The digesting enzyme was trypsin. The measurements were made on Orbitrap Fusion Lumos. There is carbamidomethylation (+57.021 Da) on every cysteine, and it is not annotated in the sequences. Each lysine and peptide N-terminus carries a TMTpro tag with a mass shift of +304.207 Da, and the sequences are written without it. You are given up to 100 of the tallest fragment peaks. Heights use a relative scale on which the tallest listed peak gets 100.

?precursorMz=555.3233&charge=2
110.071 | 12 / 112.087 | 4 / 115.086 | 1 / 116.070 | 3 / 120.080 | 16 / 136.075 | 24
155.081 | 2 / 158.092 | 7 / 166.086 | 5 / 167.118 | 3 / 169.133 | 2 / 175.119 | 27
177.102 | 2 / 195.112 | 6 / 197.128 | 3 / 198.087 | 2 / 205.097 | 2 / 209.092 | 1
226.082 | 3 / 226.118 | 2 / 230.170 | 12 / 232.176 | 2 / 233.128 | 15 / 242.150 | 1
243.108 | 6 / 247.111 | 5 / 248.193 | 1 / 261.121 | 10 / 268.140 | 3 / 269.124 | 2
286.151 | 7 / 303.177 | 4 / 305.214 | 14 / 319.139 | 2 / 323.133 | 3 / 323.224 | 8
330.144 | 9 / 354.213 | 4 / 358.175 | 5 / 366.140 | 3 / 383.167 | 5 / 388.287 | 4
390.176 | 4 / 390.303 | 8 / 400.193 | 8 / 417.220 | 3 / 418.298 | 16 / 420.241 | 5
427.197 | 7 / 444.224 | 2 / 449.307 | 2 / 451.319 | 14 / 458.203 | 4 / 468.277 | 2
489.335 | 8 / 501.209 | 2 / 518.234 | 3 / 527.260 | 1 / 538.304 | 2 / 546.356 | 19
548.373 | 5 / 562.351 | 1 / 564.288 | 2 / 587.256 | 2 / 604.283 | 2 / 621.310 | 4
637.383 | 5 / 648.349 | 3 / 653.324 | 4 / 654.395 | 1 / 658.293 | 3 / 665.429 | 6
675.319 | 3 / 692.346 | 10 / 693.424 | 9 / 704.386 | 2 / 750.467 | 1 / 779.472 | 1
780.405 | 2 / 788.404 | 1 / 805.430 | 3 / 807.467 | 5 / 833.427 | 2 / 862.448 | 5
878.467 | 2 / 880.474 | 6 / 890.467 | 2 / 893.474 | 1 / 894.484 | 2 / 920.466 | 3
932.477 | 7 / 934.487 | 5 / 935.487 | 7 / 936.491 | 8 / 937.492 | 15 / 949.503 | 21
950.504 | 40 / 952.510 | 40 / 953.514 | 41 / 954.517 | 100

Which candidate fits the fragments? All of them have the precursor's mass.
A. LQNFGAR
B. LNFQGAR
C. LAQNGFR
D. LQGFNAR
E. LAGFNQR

Answer: E

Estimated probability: 0.99
Annotated peaks: y1 +R 175.119, y2 +Q 303.177, y3 +N 417.220, y4 +F 564.288, y5 +G 621.310, y6 +A 692.346, b1 +L 418.298, b2 +A 489.335, b3 +G 546.356, b4 +F 693.424, b5 +N 807.467, y1-NH3 158.092, y2-NH3 286.151, y3-NH3 400.193, y5-NH3 604.283, y6-NH3 675.319, a1 390.303, a4 665.429, a5 779.472, internal GFN 319.139, internal FNQ 390.176, imm. R-NH3 112.087, imm. F 120.080, whole tag 305.214